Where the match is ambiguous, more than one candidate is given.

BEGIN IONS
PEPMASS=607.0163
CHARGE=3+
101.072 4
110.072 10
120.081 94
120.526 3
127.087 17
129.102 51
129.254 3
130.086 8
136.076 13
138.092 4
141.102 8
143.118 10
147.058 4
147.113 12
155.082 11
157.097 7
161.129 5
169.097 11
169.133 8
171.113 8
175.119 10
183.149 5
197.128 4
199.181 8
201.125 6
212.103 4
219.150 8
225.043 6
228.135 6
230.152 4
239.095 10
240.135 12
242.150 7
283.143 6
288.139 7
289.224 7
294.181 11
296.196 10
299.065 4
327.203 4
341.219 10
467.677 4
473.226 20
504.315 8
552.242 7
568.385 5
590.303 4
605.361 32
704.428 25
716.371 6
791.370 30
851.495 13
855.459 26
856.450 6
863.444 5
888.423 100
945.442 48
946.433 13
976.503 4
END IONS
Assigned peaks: {"147.113": "y1 +K", "289.224": "y2 +K(+14.02)", "504.315": "y4 +NT", "605.361": "y5 +T", "704.428": "y6 +V", "851.495": "y7 +F", "568.385": "b5", "855.459": "b8 +GDD", "129.102": "y1-H2O", "130.086": "y1-NH3", "294.181": "y5-H2O 2+", "341.219": "internal VQL", "101.072": "imm. Q", "120.081": "imm. F"}
Proposed peptides: {"KVQLVGDDLFVTNTK(+14.02)K": "85%", "other": "15%"}
Modified residues: methylation on K15
Formula: C82H139N21O25
Organism: Bacillus subtilis

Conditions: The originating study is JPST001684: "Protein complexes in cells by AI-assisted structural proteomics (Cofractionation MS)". The material is from Bacillus subtilis subsp. subtilis str. 168. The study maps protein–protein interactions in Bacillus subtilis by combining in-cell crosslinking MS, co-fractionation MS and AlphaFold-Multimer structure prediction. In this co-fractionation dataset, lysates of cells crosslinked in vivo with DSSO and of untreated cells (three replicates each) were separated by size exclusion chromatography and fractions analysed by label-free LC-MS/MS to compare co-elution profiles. Recorded for this sample: strain: 168. Protein digestion was performed with trypsin. The peptides were measured on Q Exactive.